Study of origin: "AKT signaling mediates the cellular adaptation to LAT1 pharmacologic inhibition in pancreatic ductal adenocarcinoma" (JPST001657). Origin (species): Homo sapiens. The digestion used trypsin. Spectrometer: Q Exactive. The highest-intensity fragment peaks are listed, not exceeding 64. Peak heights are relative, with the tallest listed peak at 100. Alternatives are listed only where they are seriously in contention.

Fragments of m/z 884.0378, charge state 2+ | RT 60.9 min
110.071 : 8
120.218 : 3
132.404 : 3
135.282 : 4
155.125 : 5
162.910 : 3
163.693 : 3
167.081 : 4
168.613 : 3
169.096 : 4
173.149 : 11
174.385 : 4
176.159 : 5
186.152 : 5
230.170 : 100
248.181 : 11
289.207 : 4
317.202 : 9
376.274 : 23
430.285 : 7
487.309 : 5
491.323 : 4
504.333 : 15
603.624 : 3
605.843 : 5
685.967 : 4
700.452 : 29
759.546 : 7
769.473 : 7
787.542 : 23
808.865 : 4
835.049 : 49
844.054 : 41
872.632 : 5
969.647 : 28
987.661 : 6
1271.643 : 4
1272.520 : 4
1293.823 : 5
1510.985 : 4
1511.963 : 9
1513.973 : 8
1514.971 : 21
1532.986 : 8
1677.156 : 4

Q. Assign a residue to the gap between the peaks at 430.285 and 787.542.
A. The gap comes to 357.257. The residue that fits is lysine (K) with a TMT 6/10/11-plex tag, residue mass 357.258.

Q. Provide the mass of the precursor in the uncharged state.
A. The expression (m/z − 1.00728) × 2 evaluates to 1766.061 Da.

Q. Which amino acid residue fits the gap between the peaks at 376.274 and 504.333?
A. The residue mass of glutamine (Q) is 128.059, which matches the gap of 128.059.

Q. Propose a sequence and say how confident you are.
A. (+229.16)-SLK(+229.16)LS(+79.97)PVQK(+229.16), almost certain, 99%

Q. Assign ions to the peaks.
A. 230.170 is tag ion | 289.207 is a1 | 317.202 is b1 | 376.274 is y1 | 430.285 is b2 | 487.309 is y2-NH3 | 504.333 is y2 | 700.452 is y4 | 759.546 is a3 | 769.473 is y5-H3PO4 | 787.542 is b3 | 835.049 is precursor-H3PO4 2+ | 969.647 is b5-H3PO4 | 1293.823 is b8-H3PO4

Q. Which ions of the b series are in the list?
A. b1, b2 and b3.